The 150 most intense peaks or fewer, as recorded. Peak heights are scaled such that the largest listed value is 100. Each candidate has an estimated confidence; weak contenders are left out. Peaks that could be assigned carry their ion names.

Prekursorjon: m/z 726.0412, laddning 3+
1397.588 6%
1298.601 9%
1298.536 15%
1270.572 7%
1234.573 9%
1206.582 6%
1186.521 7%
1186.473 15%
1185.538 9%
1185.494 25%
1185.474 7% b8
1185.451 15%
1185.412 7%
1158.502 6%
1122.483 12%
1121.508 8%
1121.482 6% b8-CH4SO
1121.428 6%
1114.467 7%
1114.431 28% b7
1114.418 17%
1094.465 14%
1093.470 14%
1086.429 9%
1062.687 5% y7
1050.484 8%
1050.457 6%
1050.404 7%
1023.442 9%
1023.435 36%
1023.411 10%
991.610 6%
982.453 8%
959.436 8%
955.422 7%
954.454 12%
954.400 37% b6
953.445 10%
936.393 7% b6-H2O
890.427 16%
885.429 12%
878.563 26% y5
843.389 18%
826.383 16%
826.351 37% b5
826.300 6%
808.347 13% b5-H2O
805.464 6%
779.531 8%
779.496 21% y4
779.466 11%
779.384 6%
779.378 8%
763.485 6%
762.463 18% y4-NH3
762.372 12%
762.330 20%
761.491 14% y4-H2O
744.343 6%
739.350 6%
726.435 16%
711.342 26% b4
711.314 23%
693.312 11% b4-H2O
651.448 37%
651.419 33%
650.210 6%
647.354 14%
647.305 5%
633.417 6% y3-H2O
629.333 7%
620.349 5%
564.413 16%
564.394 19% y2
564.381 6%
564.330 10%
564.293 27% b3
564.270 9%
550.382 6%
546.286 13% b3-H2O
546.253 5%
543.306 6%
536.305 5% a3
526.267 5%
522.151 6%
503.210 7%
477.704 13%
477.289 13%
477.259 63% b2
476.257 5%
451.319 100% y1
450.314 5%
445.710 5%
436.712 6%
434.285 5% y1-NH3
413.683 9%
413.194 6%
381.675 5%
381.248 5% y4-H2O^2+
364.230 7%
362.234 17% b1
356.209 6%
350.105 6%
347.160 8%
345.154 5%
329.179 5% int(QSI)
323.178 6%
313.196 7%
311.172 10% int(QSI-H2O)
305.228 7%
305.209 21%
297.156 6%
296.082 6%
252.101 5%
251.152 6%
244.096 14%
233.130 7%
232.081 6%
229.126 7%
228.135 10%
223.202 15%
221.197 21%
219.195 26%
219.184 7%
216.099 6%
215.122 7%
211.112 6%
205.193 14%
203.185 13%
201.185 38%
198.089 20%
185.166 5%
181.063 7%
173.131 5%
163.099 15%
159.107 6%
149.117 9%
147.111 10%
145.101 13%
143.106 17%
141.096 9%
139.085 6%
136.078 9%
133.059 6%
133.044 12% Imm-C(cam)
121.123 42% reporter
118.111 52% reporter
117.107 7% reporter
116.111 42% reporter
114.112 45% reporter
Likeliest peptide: (+304.21)-GDSM(+15.99)DQC(+57.02)ALVQSIK(+304.21), probability 0.99
Modifications: an iTRAQ 8-plex tag on the N-terminus, oxidation on M4, carbamidomethylation on C7 and an iTRAQ 8-plex tag on K14
Monoisotopic mass: 2175.1125 Da
Error: -4.9 ppm
Intensity explained: 38%
Source protein: Collagen type VI alpha 3 chain (COL6A3, A0ABI7X184)
Position in protein: 2165-2178

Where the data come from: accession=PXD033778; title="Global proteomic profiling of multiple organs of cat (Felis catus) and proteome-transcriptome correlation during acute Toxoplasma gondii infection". The sample was taken from Felis catus. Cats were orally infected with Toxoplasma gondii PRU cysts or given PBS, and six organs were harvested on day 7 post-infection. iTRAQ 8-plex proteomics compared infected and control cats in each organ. Experimental condition: time: 7 days post-infection. The peptides result from digestion with trypsin. The spectra were recorded on TripleTOF 5600.